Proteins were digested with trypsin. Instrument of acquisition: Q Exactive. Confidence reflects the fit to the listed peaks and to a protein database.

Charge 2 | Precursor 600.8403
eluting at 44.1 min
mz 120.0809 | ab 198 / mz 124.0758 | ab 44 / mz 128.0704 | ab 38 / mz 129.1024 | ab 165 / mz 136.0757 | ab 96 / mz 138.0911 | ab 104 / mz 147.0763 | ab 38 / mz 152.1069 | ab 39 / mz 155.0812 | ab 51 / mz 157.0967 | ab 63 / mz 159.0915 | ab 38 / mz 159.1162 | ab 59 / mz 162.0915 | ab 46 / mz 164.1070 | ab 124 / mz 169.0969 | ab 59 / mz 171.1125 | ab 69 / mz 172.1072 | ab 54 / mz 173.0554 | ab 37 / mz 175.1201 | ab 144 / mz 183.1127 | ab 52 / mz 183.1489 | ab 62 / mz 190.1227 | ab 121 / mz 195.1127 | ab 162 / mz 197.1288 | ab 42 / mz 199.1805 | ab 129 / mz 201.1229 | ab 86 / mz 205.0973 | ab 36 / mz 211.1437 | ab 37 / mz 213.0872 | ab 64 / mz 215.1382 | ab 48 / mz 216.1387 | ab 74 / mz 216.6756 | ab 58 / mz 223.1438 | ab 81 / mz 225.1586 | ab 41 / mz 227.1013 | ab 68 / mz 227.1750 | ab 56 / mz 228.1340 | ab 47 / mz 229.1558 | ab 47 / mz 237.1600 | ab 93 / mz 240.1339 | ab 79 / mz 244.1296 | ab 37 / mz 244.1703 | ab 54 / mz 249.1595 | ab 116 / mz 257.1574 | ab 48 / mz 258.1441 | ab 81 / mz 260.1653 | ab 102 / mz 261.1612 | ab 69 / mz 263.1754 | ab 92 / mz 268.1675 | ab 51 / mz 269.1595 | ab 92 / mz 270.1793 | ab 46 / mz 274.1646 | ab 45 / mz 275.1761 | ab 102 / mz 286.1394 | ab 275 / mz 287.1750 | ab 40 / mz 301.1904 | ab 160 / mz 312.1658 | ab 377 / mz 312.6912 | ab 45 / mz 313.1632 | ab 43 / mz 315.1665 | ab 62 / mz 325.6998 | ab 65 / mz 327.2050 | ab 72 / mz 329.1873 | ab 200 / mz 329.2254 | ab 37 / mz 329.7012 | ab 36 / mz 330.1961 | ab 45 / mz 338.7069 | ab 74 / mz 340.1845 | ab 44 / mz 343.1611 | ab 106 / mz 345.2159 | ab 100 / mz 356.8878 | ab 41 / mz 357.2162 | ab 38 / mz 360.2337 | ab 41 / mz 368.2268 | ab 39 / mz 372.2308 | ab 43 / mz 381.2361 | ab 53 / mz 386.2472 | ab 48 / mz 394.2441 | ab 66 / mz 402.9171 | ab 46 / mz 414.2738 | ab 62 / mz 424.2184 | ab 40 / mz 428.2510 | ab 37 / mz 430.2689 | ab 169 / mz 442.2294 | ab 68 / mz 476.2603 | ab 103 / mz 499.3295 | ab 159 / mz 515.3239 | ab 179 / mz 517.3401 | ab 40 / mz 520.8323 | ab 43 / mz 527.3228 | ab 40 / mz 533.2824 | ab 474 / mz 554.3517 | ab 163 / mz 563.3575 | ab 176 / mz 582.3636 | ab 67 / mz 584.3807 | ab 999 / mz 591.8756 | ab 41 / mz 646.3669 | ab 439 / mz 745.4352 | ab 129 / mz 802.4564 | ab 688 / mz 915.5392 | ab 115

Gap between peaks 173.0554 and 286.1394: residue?
Here the gap is 113.0840, a match for leucine or isoleucine (L/I) with its residue mass of 113.0841.

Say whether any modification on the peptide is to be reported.
None to report.

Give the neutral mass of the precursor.
Take the m/z, subtract 1.00728, multiply what remains by 2, and you get 1199.666 Da.

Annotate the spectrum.
175.1201	y1 +R
476.2603	y4 +FPG
533.2824	y5 +G
646.3669	y6 +I
745.4352	y7 +V
802.4564	y8 +G
915.5392	y9 +I
173.0554	b2 +GD
286.1394	b3 +I
312.1658	y3-17
258.1441	a3
270.1793	int IGV
327.2050	int GVIG
120.0809	imm F

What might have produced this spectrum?
GDIIGVIGFPGR
Match confidence: 99%

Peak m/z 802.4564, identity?
Identity of m/z 802.4564: y8 - the last 8 residues (GVIGFPGR), charge 1+.

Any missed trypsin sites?
No missed cleavages.

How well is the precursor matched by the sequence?
-0.2 ppm, based on a calculated m/z of 600.8404.

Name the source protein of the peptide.
lysine--tRNA ligase (AA0117_g5146, A0A4Q4NJ46, Alternaria alternata), residues 177 to 188; number of other genes with the same peptide: 1.